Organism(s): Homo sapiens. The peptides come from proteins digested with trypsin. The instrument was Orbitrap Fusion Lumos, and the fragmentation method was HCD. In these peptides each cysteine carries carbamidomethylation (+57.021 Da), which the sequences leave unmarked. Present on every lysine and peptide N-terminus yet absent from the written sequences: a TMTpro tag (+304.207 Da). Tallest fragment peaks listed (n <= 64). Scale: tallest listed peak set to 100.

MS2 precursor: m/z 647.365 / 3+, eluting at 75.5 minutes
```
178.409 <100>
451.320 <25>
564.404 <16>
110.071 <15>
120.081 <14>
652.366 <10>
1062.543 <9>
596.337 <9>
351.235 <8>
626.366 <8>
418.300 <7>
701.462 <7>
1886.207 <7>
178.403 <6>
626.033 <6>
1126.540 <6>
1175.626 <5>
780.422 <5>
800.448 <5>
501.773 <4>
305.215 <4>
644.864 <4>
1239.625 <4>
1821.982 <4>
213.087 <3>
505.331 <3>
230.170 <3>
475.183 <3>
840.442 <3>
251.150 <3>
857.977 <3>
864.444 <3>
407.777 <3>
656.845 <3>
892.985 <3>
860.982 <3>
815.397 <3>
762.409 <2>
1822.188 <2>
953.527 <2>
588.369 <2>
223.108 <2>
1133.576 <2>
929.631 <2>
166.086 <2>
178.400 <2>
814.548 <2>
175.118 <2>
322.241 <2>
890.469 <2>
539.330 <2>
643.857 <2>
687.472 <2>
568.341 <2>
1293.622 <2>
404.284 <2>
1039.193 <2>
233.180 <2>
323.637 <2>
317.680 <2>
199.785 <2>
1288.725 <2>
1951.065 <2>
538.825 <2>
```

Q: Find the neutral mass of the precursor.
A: The expression (m/z − 1.00728) × 3 evaluates to 1939.073 Da.

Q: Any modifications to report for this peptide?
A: Yes, the peptide carries oxidation on M3.

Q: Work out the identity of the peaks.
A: {"y1": 451.320, "y2": 564.404, "imm. H": 110.071, "imm. F": 120.081, "b3": 652.366, "b7-CH4SO": 1062.543, "y7^2+": 596.337, "y3^2+": 351.235, "prec-CH4SO^3+ 13C": 626.366, "b1": 418.300, "y3": 701.462, "prec-CH4SO^3+": 626.033, "b7": 1126.540, "b8-CH4SO": 1175.626, "b5-CH4SO": 800.448, "cleaved tag": 305.215, "y8^2+": 644.864, "b8": 1239.625, "b2": 505.331, "internal PDFD": 475.183, "b5": 864.444, "y4^2+": 407.777, "b3-CH4SO": 588.369, "y4": 814.548, "y6^2+ 13C": 539.330, "y8": 1288.725, "y6^2+": 538.825}

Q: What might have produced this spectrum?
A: ISM(ox)PDFDLHLK (confident)

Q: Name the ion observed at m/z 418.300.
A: m/z 418.300 corresponds to b1, i.e. the first residue (I), charge 1+.

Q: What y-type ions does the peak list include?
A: y1, y2, y3, y4, y6, y7 and y8.